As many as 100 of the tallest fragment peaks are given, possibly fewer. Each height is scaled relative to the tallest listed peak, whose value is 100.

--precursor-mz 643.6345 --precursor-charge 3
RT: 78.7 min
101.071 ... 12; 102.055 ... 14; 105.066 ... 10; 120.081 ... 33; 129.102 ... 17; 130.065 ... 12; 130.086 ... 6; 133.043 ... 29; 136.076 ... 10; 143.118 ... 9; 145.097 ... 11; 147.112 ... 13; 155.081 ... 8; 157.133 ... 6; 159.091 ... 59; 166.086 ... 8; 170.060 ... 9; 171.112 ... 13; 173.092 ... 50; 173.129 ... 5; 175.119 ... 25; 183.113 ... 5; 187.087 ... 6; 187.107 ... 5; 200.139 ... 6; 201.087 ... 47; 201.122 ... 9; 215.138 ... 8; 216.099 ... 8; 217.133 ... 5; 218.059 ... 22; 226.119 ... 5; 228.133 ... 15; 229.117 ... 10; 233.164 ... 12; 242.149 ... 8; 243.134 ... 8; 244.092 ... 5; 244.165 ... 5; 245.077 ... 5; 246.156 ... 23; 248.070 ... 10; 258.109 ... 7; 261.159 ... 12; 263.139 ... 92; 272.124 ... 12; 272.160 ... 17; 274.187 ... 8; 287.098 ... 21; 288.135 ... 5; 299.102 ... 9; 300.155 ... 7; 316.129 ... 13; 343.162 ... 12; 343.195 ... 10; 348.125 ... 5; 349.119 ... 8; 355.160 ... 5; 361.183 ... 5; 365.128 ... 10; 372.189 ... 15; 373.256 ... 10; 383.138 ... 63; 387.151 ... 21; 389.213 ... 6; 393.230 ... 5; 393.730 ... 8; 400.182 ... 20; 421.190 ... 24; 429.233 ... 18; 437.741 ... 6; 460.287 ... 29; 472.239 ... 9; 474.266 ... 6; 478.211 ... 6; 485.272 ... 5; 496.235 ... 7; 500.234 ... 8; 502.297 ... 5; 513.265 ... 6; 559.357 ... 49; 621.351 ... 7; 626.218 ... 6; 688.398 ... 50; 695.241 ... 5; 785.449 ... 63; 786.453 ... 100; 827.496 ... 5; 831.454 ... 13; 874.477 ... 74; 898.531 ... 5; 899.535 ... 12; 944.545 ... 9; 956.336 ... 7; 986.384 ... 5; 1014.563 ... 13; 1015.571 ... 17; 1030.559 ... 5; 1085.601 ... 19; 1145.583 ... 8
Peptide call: SC(+57.02)TYNSADGVWEVSVVR (99%)
Modifications: carbamidomethylation on C2; Theoretical neutral mass: 1927.8734 Da; Precursor error: +4.3 ppm; Matched intensity: 28%; Backbone bonds with an ion: 13 of 16; Protein match: indole-3-pyruvate monooxygenase (Mp_6g01420, A0AAF6BME2); Position in protein: 270-286; Taxon: Marchantia polymorpha
Peak assignments: 102.055 E immonium, 133.043 C(cam) immonium, 136.076 Y immonium, 159.091 W immonium, 175.119 y1, 244.092 int. ADG, 248.070 b2, 274.187 y2, 343.162 int. ADGV, 349.119 b3, 373.256 y3, 429.233 y7-NH3^2, 437.741 y7^2, 460.287 y4, 559.357 y5, 626.218 b5, 688.398 y6, 695.241 b6-H2O, 874.477 y7, 956.336 b9, 1030.559 y9, 1145.583 y10
Looks chimeric with: AEADLPTLLDAR, 2+, precursor 642.84. Ions: 201.087 b2, 246.156 y2, 272.124 b3, 361.183 y3, 387.151 b4, 474.266 y4, 500.234 b5, 785.449 y7, 898.531 y8

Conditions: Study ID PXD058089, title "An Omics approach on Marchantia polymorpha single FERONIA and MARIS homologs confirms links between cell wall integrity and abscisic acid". The sample was sourced from Marchantia polymorpha. The sample: run type: fraction series; material: thallus with rhizoids; pooled conditions: Tak-1, Tak-2, Mpfer-1, Mpmri-1; extract: strong cation exchange fractionation; fraction: SCX fraction 5. Digestion protease: trypsin. The measurements used Q Exactive Plus as the mass spectrometer and HCD for fragmentation.